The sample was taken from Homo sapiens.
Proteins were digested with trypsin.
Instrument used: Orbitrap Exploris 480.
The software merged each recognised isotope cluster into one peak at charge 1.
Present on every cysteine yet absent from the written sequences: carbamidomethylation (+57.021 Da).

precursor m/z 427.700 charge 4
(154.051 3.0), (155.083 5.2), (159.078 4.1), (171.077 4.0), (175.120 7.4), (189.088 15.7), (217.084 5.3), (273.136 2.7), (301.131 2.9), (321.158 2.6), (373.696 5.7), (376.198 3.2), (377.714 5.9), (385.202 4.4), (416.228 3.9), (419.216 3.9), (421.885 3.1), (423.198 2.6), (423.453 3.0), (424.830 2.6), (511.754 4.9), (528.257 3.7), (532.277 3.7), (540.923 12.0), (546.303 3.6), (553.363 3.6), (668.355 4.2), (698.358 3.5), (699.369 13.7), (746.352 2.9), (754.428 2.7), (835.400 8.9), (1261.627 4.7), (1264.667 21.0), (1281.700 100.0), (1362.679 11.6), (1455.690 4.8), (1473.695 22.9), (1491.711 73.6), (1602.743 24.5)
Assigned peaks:
175.120,y1
546.303,y4
373.696,y6(2+)
1362.679,y11
1491.711,y12
540.923,y13(3+)
217.084,b2
1473.695,y12-18
1602.743,y13-18
189.088,a2
423.198,p-18(4+)
423.453,p-18(4+) M+1
Proposed sequence: SEEERTTEAEKNER - 90%
Intensity explained: 45% | Bonds covered: 6 of 13 | Source protein: Moesin (MSN, P26038) | Measured neutral mass: 1706.771 Da | Stretches of unproven order: E4-E8, A9-E10, K11-E13